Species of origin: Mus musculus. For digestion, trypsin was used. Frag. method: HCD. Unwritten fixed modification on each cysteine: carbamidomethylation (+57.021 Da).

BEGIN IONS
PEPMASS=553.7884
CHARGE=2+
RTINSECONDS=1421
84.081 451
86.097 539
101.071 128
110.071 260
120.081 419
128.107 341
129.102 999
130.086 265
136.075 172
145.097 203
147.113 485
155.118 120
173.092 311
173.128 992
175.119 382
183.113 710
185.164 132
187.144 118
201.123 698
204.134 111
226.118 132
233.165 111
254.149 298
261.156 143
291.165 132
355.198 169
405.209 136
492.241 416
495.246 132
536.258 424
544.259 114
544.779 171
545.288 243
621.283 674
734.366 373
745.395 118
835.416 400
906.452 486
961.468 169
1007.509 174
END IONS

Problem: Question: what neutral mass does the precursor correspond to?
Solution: The neutral mass is 1105.562 Da, from (m/z − 1.00728) × 2.

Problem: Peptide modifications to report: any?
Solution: None.

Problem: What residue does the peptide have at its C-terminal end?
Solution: The residue is lysine (K).

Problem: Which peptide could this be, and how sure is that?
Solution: VTATIESNSGK [99%]

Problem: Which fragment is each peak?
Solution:
y1-H2O: 129.102
a2: 173.128
b2-H2O: 183.113
b2: 201.123
y6: 621.283
imm. L/I: 86.097
y9: 906.452
y1: 147.113
imm. K-NH3: 84.081
y5: 492.241
y8: 835.416
y7: 734.366
internal TA: 173.092
b3-H2O: 254.149
y1-NH3: 130.086
internal TA-CO: 145.097
p-H2O(2+): 544.779
b4-H2O: 355.198
y4: 405.209
y3: 291.165
y10-H2O(2+): 495.246
y2: 204.134